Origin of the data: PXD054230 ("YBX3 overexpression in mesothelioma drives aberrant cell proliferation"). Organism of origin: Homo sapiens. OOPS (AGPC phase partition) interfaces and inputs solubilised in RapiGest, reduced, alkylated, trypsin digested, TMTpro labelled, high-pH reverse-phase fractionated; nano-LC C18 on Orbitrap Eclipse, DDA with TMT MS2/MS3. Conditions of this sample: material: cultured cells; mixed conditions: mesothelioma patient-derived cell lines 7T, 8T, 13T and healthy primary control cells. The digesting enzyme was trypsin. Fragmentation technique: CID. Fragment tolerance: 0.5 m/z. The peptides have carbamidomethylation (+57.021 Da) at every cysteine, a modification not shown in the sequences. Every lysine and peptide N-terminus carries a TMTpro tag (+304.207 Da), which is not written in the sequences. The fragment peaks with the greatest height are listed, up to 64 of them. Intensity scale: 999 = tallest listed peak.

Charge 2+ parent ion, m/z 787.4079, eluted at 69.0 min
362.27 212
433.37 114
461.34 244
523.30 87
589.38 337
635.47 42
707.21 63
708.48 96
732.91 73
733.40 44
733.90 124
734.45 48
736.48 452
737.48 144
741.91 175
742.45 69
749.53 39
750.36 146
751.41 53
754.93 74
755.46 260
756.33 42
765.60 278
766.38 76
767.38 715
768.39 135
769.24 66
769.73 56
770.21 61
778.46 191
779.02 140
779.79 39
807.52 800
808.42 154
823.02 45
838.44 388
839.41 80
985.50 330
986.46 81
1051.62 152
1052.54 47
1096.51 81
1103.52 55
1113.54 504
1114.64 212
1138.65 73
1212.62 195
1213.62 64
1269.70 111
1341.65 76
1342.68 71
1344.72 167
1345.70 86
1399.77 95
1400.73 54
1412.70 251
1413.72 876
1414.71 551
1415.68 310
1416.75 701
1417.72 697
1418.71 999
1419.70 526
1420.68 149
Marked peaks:
523.30 y4
767.38 y6
838.44 y7
985.50 y8
1113.54 y9
1212.62 y10
362.27 b1
461.34 b2
589.38 b3
736.48 b4
807.52 b5
1051.62 b7
1138.65 b8
1399.77 b10
750.36 y6-17
1096.51 y9-17
433.37 a2
708.48 a4
778.46 prec-18(2+)
737.48 b4 M+1
751.41 y6-17 M+1
768.39 y6 M+1
808.42 b5 M+1
839.41 y7 M+1
986.46 y8 M+1
1052.54 b7 M+1
1114.64 y9 M+1
1213.62 y10 M+1
1400.73 b10 M+1
Shortlist:
1. GVQFAPFSTCR (high, 99%)
PTMs: only the fixed ones
Formula: C64[13C]7H109N17[15N]2O19S
Explained intensity: 46%
Bonds covered: 8 of 10
Measured neutral mass: 1572.801 Da
Stretches of unproven order: P6-F7, T9-C10